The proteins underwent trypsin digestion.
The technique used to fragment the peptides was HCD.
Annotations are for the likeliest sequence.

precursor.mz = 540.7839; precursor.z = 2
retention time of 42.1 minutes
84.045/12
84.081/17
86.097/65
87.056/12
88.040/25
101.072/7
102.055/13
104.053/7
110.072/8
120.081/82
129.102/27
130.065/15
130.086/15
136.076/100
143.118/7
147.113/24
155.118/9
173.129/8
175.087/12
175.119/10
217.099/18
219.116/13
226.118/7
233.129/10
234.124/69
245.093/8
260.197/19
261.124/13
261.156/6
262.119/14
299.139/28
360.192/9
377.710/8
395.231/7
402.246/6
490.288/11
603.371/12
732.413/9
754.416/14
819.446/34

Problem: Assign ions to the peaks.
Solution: y1 +K 147.113, y2 +L 260.197, y4 +TE 490.288, y5 +L 603.371, y6 +E 732.413, y7 +S 819.446, b2 +NF 262.119, y1-H2O 129.102, y1-NH3 130.086, b2-NH3 245.093, a1 87.056, a2 234.124, immonium E-H2O 84.045, immonium K-NH3 84.081, immonium L/I 86.097, immonium E 102.055, immonium F 120.081

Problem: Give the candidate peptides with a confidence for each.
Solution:
- NFSELTELK | 99%

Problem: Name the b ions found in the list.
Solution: b2.

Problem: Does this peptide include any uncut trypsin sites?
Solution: It has none.

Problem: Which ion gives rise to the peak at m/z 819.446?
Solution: Identity of m/z 819.446: y7 - the last 7 residues (SELTELK), charge 1+.

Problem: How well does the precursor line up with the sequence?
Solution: m/z (calc) = 540.7822; error = +3.1 ppm.